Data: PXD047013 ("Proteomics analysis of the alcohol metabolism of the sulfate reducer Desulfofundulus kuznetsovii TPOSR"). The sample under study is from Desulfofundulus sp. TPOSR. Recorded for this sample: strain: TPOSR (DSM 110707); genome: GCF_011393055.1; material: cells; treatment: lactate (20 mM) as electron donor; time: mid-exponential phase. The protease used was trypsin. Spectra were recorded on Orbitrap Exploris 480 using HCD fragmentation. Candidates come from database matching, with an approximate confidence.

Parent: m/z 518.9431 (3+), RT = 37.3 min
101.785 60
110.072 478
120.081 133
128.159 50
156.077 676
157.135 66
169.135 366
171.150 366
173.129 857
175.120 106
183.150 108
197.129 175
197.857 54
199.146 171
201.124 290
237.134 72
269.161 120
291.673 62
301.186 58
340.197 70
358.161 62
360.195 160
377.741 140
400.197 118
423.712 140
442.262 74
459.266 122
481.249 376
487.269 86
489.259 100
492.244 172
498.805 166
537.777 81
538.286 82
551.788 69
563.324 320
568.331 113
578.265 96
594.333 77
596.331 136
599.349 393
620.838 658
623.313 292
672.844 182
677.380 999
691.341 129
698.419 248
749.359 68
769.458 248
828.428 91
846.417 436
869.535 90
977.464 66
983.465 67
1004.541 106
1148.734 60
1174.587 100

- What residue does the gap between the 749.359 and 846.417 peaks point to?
  Subtraction gives 97.058, which matches the residue mass of proline (P) (97.053).

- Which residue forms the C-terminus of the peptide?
  That is histidine (H).

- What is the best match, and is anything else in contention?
  LPVYVHPDFFALH
Conf.: 99%

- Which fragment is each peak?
  y1 = 156.077; y2 = 269.161; y3 = 340.197; y4 = 487.269; y6 = 749.359; y7 = 846.417; y7^2 = 423.712; y8 = 983.465; y8^2 = 492.244; y10^2 = 623.313; y11^2 = 672.844; y12^3 = 481.249; a2 = 183.150; int PVY = 360.195; int YVH = 400.197; int PDFFA = 578.265; Imm-H = 110.072; Imm-F = 120.081